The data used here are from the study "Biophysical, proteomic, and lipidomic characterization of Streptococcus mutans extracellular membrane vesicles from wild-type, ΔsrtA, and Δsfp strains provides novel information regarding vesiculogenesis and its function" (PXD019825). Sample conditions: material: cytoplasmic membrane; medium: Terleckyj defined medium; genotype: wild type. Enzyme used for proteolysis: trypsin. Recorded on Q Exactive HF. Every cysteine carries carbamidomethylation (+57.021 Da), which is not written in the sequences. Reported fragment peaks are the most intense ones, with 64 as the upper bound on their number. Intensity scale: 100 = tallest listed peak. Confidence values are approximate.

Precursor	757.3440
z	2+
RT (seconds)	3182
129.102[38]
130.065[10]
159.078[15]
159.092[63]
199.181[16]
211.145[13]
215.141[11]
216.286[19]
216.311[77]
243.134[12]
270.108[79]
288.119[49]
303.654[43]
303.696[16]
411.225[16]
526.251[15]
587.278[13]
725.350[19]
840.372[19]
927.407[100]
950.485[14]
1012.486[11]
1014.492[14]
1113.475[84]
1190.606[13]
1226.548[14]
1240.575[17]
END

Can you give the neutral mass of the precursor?
1512.673 Da [(m/z − 1.00728) × 2].

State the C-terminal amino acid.
Lysine (K).

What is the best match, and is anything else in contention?
ASELWSDQADTYK
Confidence in the match: very high

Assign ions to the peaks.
{"129.102": "y1-18", "159.078": "b2", "159.092": "immonium W", "215.141": "int EL-28", "243.134": "int EL", "270.108": "b3-18", "288.119": "b3", "411.225": "y3", "526.251": "y4", "587.278": "b5", "725.350": "y6", "840.372": "y7", "927.407": "y8", "1113.475": "y9", "1226.548": "y10"}

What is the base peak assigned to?
Assignment for m/z 927.407: y8, i.e. the last 8 residues (SDQADTYK), charge 1+.

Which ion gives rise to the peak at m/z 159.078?
m/z 159.078, ion b2, the first 2 residues (AS), charge 1+.